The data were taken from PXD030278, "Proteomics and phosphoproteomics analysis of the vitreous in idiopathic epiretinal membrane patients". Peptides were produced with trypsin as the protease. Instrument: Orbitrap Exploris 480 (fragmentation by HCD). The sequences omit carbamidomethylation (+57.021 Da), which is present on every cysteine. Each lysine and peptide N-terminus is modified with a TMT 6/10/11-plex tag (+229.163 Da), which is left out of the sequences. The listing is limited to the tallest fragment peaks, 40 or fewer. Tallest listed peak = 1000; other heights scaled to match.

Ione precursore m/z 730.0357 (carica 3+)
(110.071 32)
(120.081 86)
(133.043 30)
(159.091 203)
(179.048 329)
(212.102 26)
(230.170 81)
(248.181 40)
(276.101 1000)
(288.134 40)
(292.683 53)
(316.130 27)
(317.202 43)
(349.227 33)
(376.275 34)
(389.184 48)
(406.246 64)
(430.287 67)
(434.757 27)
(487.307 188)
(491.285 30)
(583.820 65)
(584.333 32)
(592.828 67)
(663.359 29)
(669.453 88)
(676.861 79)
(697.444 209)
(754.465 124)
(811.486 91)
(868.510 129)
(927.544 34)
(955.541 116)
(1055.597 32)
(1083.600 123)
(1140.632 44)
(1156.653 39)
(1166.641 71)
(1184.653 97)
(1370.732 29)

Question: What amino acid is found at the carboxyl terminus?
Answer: The residue is cysteine (C).

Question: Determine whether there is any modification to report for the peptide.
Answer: No modification to report.

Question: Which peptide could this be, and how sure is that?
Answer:
1. SLGPLGGGSQTWEGSGVLPC	confident

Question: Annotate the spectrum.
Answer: {"179.048": "y1", "276.101": "y2", "389.184": "y3", "317.202": "b1", "430.287": "b2", "487.307": "b3", "697.444": "b5", "754.465": "b6", "811.486": "b7", "868.510": "b8", "955.541": "b9", "1083.600": "b10", "1184.653": "b11", "1370.732": "b12", "1166.641": "b11-H2O", "669.453": "a5", "927.544": "a9", "1055.597": "a10", "1156.653": "a11", "288.134": "int(TW)", "316.130": "int(WE)", "133.043": "imm. C(cam)", "159.091": "imm. W", "230.170": "whole tag"}

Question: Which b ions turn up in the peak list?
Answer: b1, b2, b3, b5, b6, b7, b8, b9, b10, b11 and b12.

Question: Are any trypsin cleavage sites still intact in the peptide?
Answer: None were missed.